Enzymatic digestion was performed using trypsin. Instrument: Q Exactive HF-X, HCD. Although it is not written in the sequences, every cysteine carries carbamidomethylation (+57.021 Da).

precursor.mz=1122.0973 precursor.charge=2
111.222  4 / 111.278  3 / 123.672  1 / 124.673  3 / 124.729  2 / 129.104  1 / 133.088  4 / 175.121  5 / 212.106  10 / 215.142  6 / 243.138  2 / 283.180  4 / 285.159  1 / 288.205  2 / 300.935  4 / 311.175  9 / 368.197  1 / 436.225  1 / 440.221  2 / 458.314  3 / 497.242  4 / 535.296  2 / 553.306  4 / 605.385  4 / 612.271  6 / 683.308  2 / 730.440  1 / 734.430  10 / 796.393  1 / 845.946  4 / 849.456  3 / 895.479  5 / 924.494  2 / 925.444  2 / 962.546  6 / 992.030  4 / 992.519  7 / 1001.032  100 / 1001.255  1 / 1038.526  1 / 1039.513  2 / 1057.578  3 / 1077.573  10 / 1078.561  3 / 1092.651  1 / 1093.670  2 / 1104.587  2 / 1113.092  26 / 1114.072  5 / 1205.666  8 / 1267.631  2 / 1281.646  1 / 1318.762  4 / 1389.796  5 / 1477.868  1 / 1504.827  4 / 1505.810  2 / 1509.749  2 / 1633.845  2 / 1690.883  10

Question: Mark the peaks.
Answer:
175.121 → y1 +R
288.205 → y2 +I
458.314 → y4 +GI
605.385 → y5 +F
734.430 → y6 +E
849.456 → y7 +D
962.546 → y8 +L
1077.573 → y9 +D
1205.666 → y10 +K
1318.762 → y11 +L
1389.796 → y12 +A
1504.827 → y13 +D
1633.845 → y14 +E
1690.883 → y15 +G
845.946 → y15++
895.479 → y16++ +V
1001.032 → y18++ +PN
1057.578 → y19++ +I
243.138 → b2 +EI
553.306 → b5 +PNV
925.444 → b9
1038.526 → b10 +L
1281.646 → b12 +KD
1509.749 → b14 +LD
992.030 → y18-H2O++
992.519 → y18-NH3++
436.225 → b4-H2O
535.296 → b5-H2O
215.142 → a2
1113.092 → parent-H2O++
212.106 → int(PN)
311.175 → int(PNV)
368.197 → int(PNVG)
497.242 → int(PNVGE)
612.271 → int(PNVGED)

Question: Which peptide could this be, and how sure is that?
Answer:
1. EIPNVGEDALKDLDEFGIIR [very high]

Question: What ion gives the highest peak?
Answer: The peak at m/z 1001.032 is assigned to y18++, which represents the last 18 residues (PNVGEDALKDLDEFGIIR), charge 2+.

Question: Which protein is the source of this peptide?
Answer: DNA-directed RNA polymerase subunit beta (rpoB, A0AAW8RC42, Carnobacterium divergens), residues 811 to 830.

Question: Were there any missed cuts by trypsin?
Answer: The count is 1, after K11.

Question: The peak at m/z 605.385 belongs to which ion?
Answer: You are looking at y5 at m/z 605.385, which corresponds to the last 5 residues (FGIIR), charge 1+.